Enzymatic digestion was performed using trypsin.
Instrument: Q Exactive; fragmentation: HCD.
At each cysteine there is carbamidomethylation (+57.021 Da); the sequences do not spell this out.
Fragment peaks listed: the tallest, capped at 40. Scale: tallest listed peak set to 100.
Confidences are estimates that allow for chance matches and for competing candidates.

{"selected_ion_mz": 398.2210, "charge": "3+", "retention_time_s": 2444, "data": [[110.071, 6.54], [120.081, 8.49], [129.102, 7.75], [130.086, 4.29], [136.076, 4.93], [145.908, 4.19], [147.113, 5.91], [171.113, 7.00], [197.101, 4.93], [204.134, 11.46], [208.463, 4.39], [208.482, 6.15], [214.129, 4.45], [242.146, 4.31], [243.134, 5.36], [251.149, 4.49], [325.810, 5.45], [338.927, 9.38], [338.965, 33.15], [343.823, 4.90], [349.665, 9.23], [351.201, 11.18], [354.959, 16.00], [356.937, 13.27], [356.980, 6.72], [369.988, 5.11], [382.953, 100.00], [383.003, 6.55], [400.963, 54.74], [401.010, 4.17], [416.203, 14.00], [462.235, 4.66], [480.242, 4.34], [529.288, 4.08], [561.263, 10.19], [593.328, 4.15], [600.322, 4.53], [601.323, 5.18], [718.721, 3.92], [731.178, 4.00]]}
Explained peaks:
y1: 147.113
y2: 204.134
y3: 351.201
y4: 480.242
y5: 593.328
b2: 214.129
b3: 416.203
b4: 529.288
b5: 600.322
y1-H2O: 129.102
y1-NH3: 130.086
y4-H2O: 462.235
b2-NH3: 197.101
imm F: 120.081
Candidate sequences:
  GRW(ox)IALEFGK (probable)
Modified residues: oxidation on W3
Calculated monoisotopic mass: 1191.6400 Da
Error: +0.9 ppm
Intensity explained: 22%
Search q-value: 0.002
Precursor neutral mass: 1191.641 Da